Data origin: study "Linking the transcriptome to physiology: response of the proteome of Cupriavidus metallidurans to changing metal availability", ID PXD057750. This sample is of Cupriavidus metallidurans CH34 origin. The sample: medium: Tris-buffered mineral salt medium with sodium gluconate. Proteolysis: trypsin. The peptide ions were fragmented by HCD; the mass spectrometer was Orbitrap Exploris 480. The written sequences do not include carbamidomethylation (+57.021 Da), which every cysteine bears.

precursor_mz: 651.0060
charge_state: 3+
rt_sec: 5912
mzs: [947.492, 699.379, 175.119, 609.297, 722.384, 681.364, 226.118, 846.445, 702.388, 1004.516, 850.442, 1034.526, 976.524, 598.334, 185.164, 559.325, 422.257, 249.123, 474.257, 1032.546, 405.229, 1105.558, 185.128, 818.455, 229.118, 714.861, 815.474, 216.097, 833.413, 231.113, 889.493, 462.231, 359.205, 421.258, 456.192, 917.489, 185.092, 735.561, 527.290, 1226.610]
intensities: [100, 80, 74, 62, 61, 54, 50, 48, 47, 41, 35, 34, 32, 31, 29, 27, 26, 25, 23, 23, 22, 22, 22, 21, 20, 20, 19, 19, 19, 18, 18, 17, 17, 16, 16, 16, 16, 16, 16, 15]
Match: RGEALATFASPQLFEASR (99%)
Elemental formula: C86H135N25O27
Calculated monoisotopic mass: 1949.9959 Da
Matched intensity: 74%
Protein's organism: Cupriavidus metallidurans
Precursor neutral mass: 1949.996 Da
Order taken from the database: R1-L5, E15-S17
Matched peaks: y1 175.119, y4 462.231, y5 609.297, y6 722.384, y7 850.442, y8 947.492, y8 2+ 474.257, y9 1034.526, y10 1105.558, b5 527.290, b6 598.334, b7 699.379, b8 846.445, b9 917.489, b10 1004.516, y7-NH3 833.413, b7-H2O 681.364, a8 818.455, a9 889.493, a10 976.524, SP internal 185.092, AL internal 185.128, PQ internal 226.118, TF-H2O internal 231.113, TF internal 249.123